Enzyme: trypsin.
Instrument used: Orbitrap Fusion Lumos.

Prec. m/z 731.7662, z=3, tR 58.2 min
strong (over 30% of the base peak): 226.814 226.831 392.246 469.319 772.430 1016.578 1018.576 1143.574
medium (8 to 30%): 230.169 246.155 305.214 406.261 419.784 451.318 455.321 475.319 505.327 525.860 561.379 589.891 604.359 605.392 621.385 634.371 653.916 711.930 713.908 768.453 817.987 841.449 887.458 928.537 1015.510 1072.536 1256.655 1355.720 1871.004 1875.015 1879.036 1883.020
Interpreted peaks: 246.16 y2, 772.43 y7, 887.46 y8, 1015.51 y10, 1072.54 y11, 1143.57 y12, 1256.66 y13, 1355.72 y14, 406.26 b1, 419.78 b2^2, 469.32 b3^2, 525.86 b4^2, 561.38 b5^2, 589.89 b6^2, 653.92 b8^2, 768.45 b10^2, 817.99 b11^2, 305.21 whole tag
Assignment: (tmtpro)-TK(tmtpro)VIAGGAN(deam)NVLAEAR
Confidence: high
Calculated mass: 2192.2774 Da | Mass error: -0.3 ppm | Explained intensity: 45% | Cleavages seen: 11 of 15